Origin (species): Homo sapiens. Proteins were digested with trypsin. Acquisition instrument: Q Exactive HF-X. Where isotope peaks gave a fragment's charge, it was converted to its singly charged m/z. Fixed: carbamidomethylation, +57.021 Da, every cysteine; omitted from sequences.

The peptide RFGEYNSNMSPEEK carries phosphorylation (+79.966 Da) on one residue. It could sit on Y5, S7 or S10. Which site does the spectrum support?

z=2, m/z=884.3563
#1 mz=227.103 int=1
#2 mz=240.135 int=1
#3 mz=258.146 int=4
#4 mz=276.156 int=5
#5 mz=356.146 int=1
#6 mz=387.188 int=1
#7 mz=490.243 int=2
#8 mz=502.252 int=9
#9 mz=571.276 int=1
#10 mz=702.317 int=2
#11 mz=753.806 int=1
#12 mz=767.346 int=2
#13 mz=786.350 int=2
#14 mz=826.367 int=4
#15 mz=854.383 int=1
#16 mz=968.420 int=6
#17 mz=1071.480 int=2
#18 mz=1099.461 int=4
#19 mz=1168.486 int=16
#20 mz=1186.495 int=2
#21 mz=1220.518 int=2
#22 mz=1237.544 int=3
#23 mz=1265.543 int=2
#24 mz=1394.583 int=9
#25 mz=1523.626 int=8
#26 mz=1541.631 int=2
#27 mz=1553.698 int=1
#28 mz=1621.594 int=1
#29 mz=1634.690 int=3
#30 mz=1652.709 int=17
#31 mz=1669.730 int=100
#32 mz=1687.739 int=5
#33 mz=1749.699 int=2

The peptide is RFGEYNSNMS(+79.97)PEEK, with the modification on S10. Modification at S10 explains b7 at 854.383, b8 at 968.420 and b9 at 1099.461; modification at S7 does not. Putting the modification on S10 matches b6 at 767.346, b8 at 968.420 and b9 at 1099.461; putting it on Y5 does not.

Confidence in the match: 99%
Peak identities: y2-H2O (258.146), y2 (276.156), int(PEE) (356.146), y3-H2O (387.188), b4 (490.243), y4 (502.252), y5-H3PO4 (571.276), y6-H3PO4 (702.317), b6 (767.346), b7 (854.383), b8 (968.420), b9 (1099.461), b10-H3PO4 (1168.486), b11-H3PO4 (1265.543), b12-H3PO4 (1394.583), b13-H3PO4 (1523.626), b13 (1621.594)